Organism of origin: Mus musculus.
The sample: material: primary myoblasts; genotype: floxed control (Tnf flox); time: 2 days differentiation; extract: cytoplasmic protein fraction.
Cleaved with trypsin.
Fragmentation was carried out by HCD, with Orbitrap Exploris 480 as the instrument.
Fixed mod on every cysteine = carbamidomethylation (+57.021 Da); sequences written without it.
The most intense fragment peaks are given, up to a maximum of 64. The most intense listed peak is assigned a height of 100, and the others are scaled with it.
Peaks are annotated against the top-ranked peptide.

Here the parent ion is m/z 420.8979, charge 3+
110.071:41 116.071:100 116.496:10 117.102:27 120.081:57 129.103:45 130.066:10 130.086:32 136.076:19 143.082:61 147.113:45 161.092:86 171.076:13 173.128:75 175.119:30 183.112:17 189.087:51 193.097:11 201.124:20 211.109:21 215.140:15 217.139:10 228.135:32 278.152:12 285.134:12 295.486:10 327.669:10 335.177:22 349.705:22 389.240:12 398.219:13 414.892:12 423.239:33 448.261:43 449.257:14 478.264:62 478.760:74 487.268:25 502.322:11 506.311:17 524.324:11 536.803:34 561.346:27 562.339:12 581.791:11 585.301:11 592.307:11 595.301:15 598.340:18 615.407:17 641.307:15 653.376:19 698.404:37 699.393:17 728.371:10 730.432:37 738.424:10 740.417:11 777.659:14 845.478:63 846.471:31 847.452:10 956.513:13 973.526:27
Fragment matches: 110.071 H immonium; 120.081 F immonium; 129.103 y1-H2O; 130.086 y1-NH3; 147.113 y1; 161.092 a2; 171.076 b2-H2O; 173.128 internal TV-CO; 183.112 internal TV-H2O; 189.087 b2; 201.124 internal TV; 228.135 internal VQ; 278.152 y2; 285.134 internal FH; 335.177 y3; 349.705 y6^2; 398.219 b7-H2O^2; 414.892 precursor-H2O^3; 423.239 y7^2; 448.261 y4; 478.760 y8-NH3^2; 487.268 y8^2; 536.803 y9^2; 561.346 y5; 698.404 y6; 845.478 y7; 956.513 y8-NH3; 973.526 y8
Top candidate: STVQFHILGMK
Estimated probability: 0.99
Other possibilities: none close
Chemical formula: C57H93N15O15S
Precursor mass error: +1.8 ppm
Intensity explained: 57%
Backbone bonds with an ion: 9 of 10
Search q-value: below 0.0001
Source protein: RING finger and CHY zinc finger domain-containing protein 1 (Rchy1, Q9CR50)
Location: 229-239
Measured neutral mass: 1259.672 Da